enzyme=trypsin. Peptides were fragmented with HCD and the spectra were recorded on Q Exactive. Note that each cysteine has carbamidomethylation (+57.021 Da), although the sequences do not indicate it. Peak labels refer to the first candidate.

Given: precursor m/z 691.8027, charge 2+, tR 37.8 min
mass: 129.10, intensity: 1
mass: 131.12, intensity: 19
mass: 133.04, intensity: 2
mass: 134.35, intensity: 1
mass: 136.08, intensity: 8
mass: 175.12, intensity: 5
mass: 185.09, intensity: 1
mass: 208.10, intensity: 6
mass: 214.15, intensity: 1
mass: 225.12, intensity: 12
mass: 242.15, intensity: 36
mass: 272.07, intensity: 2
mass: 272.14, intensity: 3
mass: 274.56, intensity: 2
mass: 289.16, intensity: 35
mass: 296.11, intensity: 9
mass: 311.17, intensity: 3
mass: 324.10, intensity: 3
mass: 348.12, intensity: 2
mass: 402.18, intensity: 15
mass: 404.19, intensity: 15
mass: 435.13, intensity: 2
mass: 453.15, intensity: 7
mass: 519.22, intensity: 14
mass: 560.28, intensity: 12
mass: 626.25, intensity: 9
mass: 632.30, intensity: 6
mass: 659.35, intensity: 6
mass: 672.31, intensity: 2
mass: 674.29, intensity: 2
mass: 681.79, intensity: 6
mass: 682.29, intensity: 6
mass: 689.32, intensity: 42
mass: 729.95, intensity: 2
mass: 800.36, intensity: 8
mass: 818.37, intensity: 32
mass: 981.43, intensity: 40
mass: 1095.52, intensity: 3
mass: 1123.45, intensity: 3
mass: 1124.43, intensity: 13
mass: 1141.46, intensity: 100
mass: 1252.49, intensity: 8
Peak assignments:
mz,ion
133.04,C(cam) immonium
136.08,Y immonium
175.12,y1
214.15,a2
225.12,b2-NH3
242.15,b2
272.14,y2-NH3
289.16,y2
296.11,CY-CO internal
324.10,CY internal
402.18,b3
404.19,y3
435.13,CYE-H2O internal
453.15,CYE internal
519.22,y4
626.25,y10-H2O^2+
632.30,y5
689.32,y6
800.36,y7-H2O
818.37,y7
981.43,y8
1123.45,y9-H2O
1124.43,y9-NH3
1141.46,y9
1252.49,y10-NH3
Rank 1: LQCYEGLDDNR
ID confidence: very high, 99%
PTMs: only the fixed ones
Monoisotopic mass: 1381.5932 Da
Precursor error: -1.7 ppm
Matched intensity: 85%
Backbone bonds with an ion: 9 of 10
Observed mass: 1381.591 Da
Residues whose order the peaks leave open: L1-Q2